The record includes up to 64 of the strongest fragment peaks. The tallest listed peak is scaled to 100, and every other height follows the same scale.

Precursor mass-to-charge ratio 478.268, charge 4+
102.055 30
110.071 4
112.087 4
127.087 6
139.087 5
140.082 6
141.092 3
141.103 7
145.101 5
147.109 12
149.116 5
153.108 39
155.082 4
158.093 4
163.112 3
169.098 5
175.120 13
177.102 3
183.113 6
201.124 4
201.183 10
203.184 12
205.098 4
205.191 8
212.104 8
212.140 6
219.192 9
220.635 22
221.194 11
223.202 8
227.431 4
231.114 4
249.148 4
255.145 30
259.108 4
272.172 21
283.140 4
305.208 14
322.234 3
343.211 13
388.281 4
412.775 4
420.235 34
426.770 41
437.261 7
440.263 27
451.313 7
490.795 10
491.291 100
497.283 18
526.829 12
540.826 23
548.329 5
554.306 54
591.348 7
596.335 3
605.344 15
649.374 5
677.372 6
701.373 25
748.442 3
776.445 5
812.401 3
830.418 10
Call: (+304.21)-DK(+304.21)EVEFGGPAPR - 0.99
PTMs: an iTRAQ 8-plex tag on the N-terminus and an iTRAQ 8-plex tag on K2
Chemical formula: C71[13C]14H136N22[15N]2O25
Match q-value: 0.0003
Neutral mass: 1909.043 Da
Order not fixed by the main ion series: none
Assigned peaks:
mz,ion
102.055,imm E
112.087,imm R-NH3
127.087,internal GP-CO
141.103,internal PA-CO
155.082,internal GP
158.093,y1-NH3
169.098,internal PA
175.120,y1
177.102,internal FG-CO
205.098,internal FG
212.104,internal GGP
220.635,y4++
249.148,y5++
255.145,y2-NH3
272.172,y2
283.140,internal GGPA
343.211,y3
420.235,b1
426.770,b2++
440.263,y4
491.291,b3++
497.283,y5
540.826,b4++
554.306,y6
596.335,b5-H2O++
605.344,b5++
701.373,y7
812.401,y8-H2O
830.418,y8

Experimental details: Derived from Capra hircus. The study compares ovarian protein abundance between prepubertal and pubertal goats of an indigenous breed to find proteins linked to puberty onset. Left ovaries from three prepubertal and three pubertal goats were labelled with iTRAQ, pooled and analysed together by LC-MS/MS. Recorded for this sample: strain: Anhui white goat; material: ovary; itraq mix: prepubertal and pubertal ovaries. Digestion was done with trypsin. The instrument was Q Exactive HF.